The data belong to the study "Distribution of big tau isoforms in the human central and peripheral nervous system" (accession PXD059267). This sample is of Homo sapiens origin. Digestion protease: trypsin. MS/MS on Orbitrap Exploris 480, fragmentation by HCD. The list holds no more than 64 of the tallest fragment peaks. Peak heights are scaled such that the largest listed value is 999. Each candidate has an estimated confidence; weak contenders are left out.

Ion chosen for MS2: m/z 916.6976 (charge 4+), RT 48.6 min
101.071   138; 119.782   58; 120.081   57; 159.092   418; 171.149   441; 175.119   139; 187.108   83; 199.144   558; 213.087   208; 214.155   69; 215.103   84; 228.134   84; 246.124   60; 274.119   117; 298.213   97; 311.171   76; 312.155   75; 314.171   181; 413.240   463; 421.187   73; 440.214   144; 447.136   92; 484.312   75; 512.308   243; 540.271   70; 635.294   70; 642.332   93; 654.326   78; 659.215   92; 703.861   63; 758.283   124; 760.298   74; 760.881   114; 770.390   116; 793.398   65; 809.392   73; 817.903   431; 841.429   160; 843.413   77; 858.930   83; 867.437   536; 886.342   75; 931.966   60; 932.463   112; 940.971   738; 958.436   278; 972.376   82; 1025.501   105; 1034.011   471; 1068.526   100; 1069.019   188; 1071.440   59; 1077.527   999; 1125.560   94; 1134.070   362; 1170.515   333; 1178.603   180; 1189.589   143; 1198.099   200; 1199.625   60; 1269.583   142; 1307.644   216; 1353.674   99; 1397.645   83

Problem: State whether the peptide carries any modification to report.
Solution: No.

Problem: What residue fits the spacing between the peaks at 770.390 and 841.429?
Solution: The gap equals 71.039 and corresponds to alanine (A), which has a residue mass of 71.037.

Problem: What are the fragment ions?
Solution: 175.119 is y1 +R; 642.332 is y5; 770.390 is y6 +Q; 841.429 is y7 +A; 540.271 is y9++ +HT; 1178.603 is y10 +V; 1307.644 is y11 +E; 654.326 is y11++; 703.861 is y12++ +V; 760.881 is y13++ +N; 817.903 is y14++ +N; 867.437 is y15++ +V; 940.971 is y16++ +F; 1034.011 is y17++ +W; 1077.527 is y18++ +S; 1134.070 is y19++ +I; 1198.099 is y20++ +Q; 1353.674 is y23++ +PDV; 199.144 is b2 +VV; 298.213 is b3 +V; 413.240 is b4 +D; 512.308 is b5 +V; 843.413 is b8 +SED; 958.436 is b9 +D; 1170.515 is b11 +PD; 1269.583 is b12 +V; 1397.645 is b13 +Q; 809.392 is y14-NH3++; 858.930 is y15-NH3++; 931.966 is y16-H2O++; 932.463 is y16-NH3++; 1025.501 is y17-NH3++; 1068.526 is y18-H2O++; 1069.019 is y18-NH3++; 1125.560 is y19-NH3++; 1189.589 is y20-NH3++; 171.149 is a2; 484.312 is a5; 187.108 is internal VS; 213.087 is internal DP; 215.103 is internal VD; 228.134 is internal VQ; 246.124 is internal SW-CO; 274.119 is internal SW; 312.155 is internal PDV; 314.171 is internal VVD; 421.187 is internal SWF; 440.214 is internal PDVQ; 447.136 is internal SEDD; 101.071 is Imm-Q; 120.081 is Imm-F; 159.092 is Imm-W

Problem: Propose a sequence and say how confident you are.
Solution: VVVDVSEDDPDVQISWFVNNVEVHTAQTQTHR (prob. 0.99)

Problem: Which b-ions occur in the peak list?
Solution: b2, b3, b4, b5, b8, b9, b11, b12 and b13.

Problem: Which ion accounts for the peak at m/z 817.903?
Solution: What appears at m/z 817.903 is y14++, namely the last 14 residues (NNVEVHTAQTQTHR), charge 2+.